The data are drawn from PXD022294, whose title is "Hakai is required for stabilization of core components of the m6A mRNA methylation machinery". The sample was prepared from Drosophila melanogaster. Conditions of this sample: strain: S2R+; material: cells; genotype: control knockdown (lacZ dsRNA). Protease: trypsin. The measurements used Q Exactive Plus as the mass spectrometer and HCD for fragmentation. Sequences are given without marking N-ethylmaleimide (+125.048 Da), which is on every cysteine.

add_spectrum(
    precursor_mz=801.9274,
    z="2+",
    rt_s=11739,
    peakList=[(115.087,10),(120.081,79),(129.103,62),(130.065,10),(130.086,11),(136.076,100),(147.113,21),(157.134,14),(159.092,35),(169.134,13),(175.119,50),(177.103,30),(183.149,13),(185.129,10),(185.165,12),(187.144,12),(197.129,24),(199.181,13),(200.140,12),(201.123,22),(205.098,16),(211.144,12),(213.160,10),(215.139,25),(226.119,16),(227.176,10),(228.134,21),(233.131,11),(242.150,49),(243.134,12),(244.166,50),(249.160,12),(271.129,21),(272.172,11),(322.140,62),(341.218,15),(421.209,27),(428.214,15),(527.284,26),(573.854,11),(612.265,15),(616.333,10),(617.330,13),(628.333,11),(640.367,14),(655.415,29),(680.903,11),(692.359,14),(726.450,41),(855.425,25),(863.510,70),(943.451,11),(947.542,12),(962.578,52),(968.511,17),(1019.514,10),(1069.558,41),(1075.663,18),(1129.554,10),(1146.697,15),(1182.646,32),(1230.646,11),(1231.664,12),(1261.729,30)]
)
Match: TGYVITIYGYLDPK (prob. 99%)
Mods: none; Theoretical neutral mass: 1601.8341 Da; Explained intensity: 32%; Bonds covered: 8 of 13; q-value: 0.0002; Stretches of unproven order: T1-Y3, T6-I7, Y10-D12
Ions assigned: 129.103 -> y1-H2O; 130.086 -> y1-NH3; 136.076 -> imm(Y); 147.113 -> y1; 244.166 -> y2; 322.140 -> b3; 421.209 -> b4; 428.214 -> y7++; 617.330 -> b6-H2O; 692.359 -> y6; 855.425 -> y7; 968.511 -> b9; 1069.558 -> y9; 1182.646 -> y10